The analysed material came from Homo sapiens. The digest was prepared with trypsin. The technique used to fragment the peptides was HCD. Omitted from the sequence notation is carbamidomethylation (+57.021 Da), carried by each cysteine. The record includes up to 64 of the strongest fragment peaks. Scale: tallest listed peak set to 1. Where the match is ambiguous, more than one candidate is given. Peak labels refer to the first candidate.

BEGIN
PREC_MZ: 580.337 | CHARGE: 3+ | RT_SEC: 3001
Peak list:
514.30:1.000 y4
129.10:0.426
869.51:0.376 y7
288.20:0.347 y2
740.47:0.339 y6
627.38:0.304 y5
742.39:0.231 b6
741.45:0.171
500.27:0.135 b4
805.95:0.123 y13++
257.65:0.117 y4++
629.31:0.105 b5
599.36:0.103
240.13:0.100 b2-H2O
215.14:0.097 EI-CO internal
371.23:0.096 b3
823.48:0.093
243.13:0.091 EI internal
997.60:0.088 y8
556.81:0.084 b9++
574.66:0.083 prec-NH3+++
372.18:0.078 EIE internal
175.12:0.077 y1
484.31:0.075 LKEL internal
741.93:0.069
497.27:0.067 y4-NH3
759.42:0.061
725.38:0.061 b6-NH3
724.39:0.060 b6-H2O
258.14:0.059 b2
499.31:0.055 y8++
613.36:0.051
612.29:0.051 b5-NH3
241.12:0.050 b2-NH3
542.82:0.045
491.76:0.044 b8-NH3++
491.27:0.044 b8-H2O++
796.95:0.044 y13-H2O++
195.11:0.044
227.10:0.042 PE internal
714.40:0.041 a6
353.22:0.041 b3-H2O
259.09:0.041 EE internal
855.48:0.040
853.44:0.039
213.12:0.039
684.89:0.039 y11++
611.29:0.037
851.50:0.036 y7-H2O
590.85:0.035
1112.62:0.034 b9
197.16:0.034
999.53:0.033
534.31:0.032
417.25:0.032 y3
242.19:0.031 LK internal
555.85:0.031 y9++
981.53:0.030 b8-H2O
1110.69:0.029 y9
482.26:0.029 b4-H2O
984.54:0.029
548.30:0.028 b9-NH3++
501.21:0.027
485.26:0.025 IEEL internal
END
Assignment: KEIEELKELLPEIR (confident)
PTMs: none
Matched intensity: 78%
Bond coverage: 13 of 13
Protein match: Nuclear autoantigenic sperm protein (NASP, P49321)
Position in protein: 637-650
Species: Homo sapiens
Neutral mass: 1737.989 Da
Residues the ladder does not order: none